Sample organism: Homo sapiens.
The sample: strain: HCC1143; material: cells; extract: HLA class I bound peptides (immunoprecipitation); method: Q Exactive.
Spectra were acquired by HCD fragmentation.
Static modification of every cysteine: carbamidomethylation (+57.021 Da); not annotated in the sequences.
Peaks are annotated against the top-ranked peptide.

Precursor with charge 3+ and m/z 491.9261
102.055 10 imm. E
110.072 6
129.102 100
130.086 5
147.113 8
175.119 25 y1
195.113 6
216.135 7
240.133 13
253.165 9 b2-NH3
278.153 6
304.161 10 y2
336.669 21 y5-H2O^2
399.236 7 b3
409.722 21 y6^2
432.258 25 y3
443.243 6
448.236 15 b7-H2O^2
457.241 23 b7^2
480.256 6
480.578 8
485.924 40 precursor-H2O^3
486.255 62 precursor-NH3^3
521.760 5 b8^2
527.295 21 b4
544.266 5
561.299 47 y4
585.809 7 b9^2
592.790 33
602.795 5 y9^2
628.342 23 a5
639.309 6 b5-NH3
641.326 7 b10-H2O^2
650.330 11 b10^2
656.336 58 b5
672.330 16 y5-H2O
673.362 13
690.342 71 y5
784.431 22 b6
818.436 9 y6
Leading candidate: LREQEKEEKER
How sure: confident, 99%
Close rivals: none close
Mods: none | Molecular formula: C60H104N20O23 | Precursor mass error: -1.3 ppm | Intensity explained: 72% | Backbone bonds with an ion: 9 of 10 | From protein: Hepatoma-derived growth factor-related protein 2 (HDGFL2, Q7Z4V5) | Position in protein: 342-352 | Order not shown by the fragments: L1-R2